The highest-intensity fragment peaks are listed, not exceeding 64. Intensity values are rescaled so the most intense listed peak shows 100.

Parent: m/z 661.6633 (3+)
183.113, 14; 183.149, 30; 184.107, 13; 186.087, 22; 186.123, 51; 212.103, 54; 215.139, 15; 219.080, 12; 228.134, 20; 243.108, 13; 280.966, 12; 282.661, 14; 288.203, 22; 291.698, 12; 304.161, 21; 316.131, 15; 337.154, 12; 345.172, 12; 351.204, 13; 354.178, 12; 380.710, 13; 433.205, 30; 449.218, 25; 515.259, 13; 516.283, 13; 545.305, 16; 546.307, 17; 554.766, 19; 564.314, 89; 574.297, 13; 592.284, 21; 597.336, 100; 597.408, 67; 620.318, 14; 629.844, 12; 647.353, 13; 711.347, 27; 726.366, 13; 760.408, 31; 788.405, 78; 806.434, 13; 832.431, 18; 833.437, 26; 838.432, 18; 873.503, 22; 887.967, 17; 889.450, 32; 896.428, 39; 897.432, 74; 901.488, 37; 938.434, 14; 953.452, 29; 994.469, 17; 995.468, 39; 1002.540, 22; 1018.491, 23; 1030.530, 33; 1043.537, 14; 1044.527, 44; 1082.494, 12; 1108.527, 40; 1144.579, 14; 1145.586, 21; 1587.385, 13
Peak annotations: 243.11 -> GGQ internal, 282.66 -> y4++, 345.17 -> b6++, 546.31 -> y4-H2O+, 564.31 -> y4+, 592.28 -> b5+, 647.35 -> y5-CH4SO+, 711.35 -> y5+, 760.41 -> a7+, 788.41 -> b7+, 806.43 -> y14-CH4SO++, 832.43 -> y7-CH4SO+, 838.43 -> y14++, 889.45 -> y8-CH4SO+, 896.43 -> y7+, 901.49 -> b8+, 953.45 -> y8+, 1002.54 -> a9+, 1018.49 -> y9-CH4SO+, 1030.53 -> b9+, 1082.49 -> y9+, 1144.58 -> b11+
Proposed sequence: SGYQRPVIEGGQM[Oxidation]P[Oxidation]IYR (0.40)

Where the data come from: The sample under study is from Chlorobaculum tepidum TLS. Sample details: material: whole cell lysate; time: 40 hours post incubation. Protein digestion was performed with trypsin. Fragmentation technique: HCD.